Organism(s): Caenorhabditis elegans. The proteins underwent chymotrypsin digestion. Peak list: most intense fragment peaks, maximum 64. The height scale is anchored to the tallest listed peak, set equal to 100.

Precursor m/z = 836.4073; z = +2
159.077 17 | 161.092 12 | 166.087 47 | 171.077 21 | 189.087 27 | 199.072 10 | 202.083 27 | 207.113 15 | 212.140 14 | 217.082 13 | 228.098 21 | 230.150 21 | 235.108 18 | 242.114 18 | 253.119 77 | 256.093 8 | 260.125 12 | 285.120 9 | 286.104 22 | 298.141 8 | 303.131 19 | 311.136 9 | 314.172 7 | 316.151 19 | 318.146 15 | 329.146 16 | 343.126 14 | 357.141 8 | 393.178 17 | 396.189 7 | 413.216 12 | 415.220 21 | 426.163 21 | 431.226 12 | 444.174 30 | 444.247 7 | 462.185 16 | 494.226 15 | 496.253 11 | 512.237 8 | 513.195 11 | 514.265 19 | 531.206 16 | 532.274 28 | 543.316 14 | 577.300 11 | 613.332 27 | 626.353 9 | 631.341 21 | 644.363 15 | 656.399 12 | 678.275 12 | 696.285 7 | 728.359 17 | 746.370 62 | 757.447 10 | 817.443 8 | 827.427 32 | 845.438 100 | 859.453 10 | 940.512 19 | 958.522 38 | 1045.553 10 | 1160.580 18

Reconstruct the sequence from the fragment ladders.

Precursor (2+) at m/z 836.4073: neutral mass 1670.800 Da.

y ladder as read from the C-terminus, with water plus a proton (19.018) as the base:
y1 166.087: +147.069 = F
y2 253.119: +87.032 = S
y ion 512.237: +259.118 = possibly C(+57.02) + V, or K + M, or M + Q (order not shown)
Last y ion to MH+: 1159.57 = a gap (residues unknown)

Reading from the N-terminal end, the b series starts at a proton (1.007):
b2 202.083: +201.076 = possibly N + S (order not shown)
b3 303.131: +101.048 = T
b4 431.226: +128.095 = K
b5 532.274: +101.048 = T
b6 631.341: +99.067 = V
b7 746.370: +115.029 = D
b8 845.438: +99.068 = V
b9 958.522: +113.084 = L/I
b10 1045.553: +87.031 = S
b11 1160.580: +115.027 = D

These steps get as far as <201.076>TKTVDVLSD<259.118>SF, leaving the gaps open. Read L as L or I.

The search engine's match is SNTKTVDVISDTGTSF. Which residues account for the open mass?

SN accounts for the 201.076 gap (calc. 201.075).
TGT accounts for the 259.118 gap (calc. 259.117).
The whole peptide comes to 1670.800 Da, against 1670.800 measured.

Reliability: firm
Peak assignments: 166.087 = y1 +F; 253.119 = y2 +S; 512.237 = y5 +TGT; 202.083 = b2 +SN; 303.131 = b3 +T; 431.226 = b4 +K; 532.274 = b5 +T; 631.341 = b6 +V; 746.370 = b7 +D; 845.438 = b8 +V; 958.522 = b9 +I; 1045.553 = b10 +S; 1160.580 = b11 +D; 235.108 = y2-H2O; 393.178 = y4-H2O; 494.226 = y5-H2O; 696.285 = y7-H2O; 285.120 = b3-H2O; 286.104 = b3-NH3; 413.216 = b4-H2O; 514.265 = b5-H2O; 613.332 = b6-H2O; 728.359 = b7-H2O; 827.427 = b8-H2O; 940.512 = b9-H2O; 817.443 = a8; 159.077 = internal TG; 161.092 = internal TS-CO; 171.077 = internal TS-H2O; 189.087 = internal TS; 199.072 = internal DT-H2O; 212.140 = internal TK-H2O; 217.082 = internal DT; 230.150 = internal TK; 242.114 = internal TGT-H2O; 260.125 = internal TGT; 298.141 = internal TVD-H2O; 314.172 = internal VDV; 316.151 = internal TVD; 415.220 = internal TVDV; 444.247 = internal KTVD